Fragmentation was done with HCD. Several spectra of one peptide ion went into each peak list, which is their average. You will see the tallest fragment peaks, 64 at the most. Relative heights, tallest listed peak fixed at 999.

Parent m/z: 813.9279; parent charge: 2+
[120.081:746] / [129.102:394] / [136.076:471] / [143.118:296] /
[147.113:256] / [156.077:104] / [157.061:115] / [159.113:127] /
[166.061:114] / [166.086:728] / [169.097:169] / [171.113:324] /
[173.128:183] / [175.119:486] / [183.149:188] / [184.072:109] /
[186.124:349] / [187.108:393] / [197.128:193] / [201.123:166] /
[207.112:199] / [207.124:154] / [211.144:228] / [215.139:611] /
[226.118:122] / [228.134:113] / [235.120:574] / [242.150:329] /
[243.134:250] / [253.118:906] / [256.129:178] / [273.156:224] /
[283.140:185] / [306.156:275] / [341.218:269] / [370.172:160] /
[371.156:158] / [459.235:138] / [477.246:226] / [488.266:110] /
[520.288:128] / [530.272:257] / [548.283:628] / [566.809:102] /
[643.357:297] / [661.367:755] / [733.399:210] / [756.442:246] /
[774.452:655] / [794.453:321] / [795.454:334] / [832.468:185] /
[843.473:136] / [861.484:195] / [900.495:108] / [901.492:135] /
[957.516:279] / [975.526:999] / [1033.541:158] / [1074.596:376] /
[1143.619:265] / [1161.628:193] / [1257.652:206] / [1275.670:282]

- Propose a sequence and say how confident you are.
  ELPHALISGGVSNVSF (prob. 0.99)

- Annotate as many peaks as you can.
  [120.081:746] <imm(F)> / [129.102:394] <unassigned> / [136.076:471] <unassigned> / [143.118:296] <unassigned> /
[147.113:256] <unassigned> / [156.077:104] <unassigned> / [157.061:115] <unassigned> / [159.113:127] <VS-CO internal> /
[166.061:114] <unassigned> / [166.086:728] <y1> / [169.097:169] <VS-H2O internal> / [171.113:324] <unassigned> /
[173.128:183] <IS-CO internal> / [175.119:486] <unassigned> / [183.149:188] <LP-CO internal> / [184.072:109] <unassigned> /
[186.124:349] <unassigned> / [187.108:393] <VS internal> / [197.128:193] <unassigned> / [201.123:166] <IS internal> /
[207.112:199] <unassigned> / [207.124:154] <PH-CO internal> / [211.144:228] <LP internal> / [215.139:611] <a2> /
[226.118:122] <unassigned> / [228.134:113] <unassigned> / [235.120:574] <PH internal> / [242.150:329] <unassigned> /
[243.134:250] <b2> / [253.118:906] <y2> / [256.129:178] <unassigned> / [273.156:224] <unassigned> /
[283.140:185] <unassigned> / [306.156:275] <PHA internal> / [341.218:269] <unassigned> / [370.172:160] <unassigned> /
[371.156:158] <unassigned> / [459.235:138] <b4-H2O> / [477.246:226] <b4> / [488.266:110] <b10++> /
[520.288:128] <a5> / [530.272:257] <b5-H2O> / [548.283:628] <b5> / [566.809:102] <unassigned> /
[643.357:297] <b6-H2O> / [661.367:755] <b6> / [733.399:210] <unassigned> / [756.442:246] <b7-H2O> /
[774.452:655] <b7> / [794.453:321] <unassigned> / [795.454:334] <unassigned> / [832.468:185] <unassigned> /
[843.473:136] <b8-H2O> / [861.484:195] <b8> / [900.495:108] <b9-H2O> / [901.492:135] <unassigned> /
[957.516:279] <b10-H2O> / [975.526:999] <b10> / [1033.541:158] <unassigned> / [1074.596:376] <b11> /
[1143.619:265] <b12-H2O> / [1161.628:193] <b12> / [1257.652:206] <b13-H2O> / [1275.670:282] <b13>

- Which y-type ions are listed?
  y1 and y2.

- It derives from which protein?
  Methionine synthase (metH, P13009), residues 552 to 567.

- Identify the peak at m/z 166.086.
  At m/z 166.086 the ion is y1, which denotes the last residue (F), charge 1+.